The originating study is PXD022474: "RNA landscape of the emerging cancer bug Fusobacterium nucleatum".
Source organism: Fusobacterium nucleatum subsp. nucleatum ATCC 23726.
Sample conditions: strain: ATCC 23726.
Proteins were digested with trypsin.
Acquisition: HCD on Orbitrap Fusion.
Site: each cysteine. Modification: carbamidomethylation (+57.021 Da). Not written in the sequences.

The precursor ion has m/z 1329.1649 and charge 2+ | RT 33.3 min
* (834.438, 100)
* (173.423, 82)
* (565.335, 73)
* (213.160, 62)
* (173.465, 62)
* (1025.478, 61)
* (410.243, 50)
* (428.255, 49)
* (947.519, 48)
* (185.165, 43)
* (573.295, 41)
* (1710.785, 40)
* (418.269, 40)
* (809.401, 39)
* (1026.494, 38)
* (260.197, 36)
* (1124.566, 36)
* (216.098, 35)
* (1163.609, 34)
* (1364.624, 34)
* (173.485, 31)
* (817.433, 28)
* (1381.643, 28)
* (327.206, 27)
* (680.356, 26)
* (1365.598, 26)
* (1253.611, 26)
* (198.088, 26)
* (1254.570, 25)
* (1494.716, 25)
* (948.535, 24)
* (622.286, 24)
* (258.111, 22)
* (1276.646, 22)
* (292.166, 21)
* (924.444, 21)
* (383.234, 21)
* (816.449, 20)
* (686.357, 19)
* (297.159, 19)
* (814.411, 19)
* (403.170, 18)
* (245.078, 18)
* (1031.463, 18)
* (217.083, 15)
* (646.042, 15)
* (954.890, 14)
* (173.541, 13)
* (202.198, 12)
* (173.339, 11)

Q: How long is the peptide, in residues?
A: Length: 23 residues.

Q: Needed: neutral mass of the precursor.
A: From (m/z − 1.00728) × 2 we get 2656.315 Da.

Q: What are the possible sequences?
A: IVNTYKDISEIQEVTDEDFSAIK (very strong)

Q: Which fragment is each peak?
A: {"834.438": "b7", "565.335": "y5", "213.160": "b2", "1025.478": "y9", "410.243": "b4-H2O", "428.255": "b4", "947.519": "b8", "185.165": "a2", "573.295": "b5-H2O", "1710.785": "y15", "418.269": "y4", "809.401": "y7", "260.197": "y2", "1124.566": "y10", "216.098": "NT internal", "1163.609": "b10", "1364.624": "y12-NH3", "1381.643": "y12", "327.206": "b3", "680.356": "y6", "1253.611": "y11", "198.088": "NT-H2O internal", "1494.716": "y13", "258.111": "QE internal", "292.166": "YK internal", "924.444": "y8", "245.078": "DE internal", "217.083": "SE internal"}

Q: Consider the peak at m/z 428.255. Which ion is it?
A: Ion: b4. m/z: 428.255. Corresponds to the first 4 residues (IVNT), charge 1+.